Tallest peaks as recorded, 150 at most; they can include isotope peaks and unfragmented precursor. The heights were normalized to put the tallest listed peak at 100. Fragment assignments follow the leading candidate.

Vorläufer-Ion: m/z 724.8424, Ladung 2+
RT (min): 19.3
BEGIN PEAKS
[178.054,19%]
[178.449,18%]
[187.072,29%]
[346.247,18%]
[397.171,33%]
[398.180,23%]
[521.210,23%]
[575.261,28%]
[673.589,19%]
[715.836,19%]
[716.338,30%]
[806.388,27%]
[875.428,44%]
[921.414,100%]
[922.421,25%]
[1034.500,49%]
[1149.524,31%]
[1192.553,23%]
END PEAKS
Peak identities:
m/z 346.247: y3 +AKK
m/z 806.388: y7
m/z 921.414: y8 +D
m/z 1034.500: y9 +I
m/z 1149.524: y10 +D
m/z 575.261: y10++
m/z 187.072: b2 +EG
m/z 397.171: b4-H2O
m/z 715.836: precursor-H2O++
m/z 716.338: precursor-H2O++ 13C
m/z 922.421: y8 13C
Best candidate: EGLDIDDSEEAKK
Certainty: 0.99
Modifications: none
Precursor error: +1.7 ppm
Intensity explained: 70%
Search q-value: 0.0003
Order taken from the database: E1-G2, D7-E10, A11-K13

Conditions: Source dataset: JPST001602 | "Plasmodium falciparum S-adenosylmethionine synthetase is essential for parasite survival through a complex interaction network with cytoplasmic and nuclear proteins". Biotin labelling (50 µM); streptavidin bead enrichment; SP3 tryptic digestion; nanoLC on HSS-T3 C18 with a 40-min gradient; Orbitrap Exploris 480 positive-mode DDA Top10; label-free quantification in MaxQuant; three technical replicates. The sample: organism: Plasmodium falciparum; strain: NF54; extract: streptavidin pull-down of biotinylated proteins; method: nanoLC-MS/MS Orbitrap Exploris 480 DDA positive mode. Digestion enzyme: trypsin. The experiment used HCD for fragmentation.